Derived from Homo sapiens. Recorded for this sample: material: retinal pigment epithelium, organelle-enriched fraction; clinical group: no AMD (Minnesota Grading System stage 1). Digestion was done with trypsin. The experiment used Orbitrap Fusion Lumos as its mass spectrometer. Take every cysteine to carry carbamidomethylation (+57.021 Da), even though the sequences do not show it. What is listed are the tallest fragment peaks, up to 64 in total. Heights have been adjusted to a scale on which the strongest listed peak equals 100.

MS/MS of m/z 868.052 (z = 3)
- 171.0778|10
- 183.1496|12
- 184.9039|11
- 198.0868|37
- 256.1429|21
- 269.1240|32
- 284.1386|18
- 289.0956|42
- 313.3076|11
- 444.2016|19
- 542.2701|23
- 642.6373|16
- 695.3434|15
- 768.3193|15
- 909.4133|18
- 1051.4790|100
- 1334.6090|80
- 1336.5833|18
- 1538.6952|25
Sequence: AGCAPLMEAYGFPWPEMLHCHK
Match confidence: weak
Fragment ions: int. PW-CO 256.14, int. PW 284.14, b3 289.10, y3 444.20, int. PEMLHC 768.32, y8 1051.48, y10 1334.61, y12 1538.70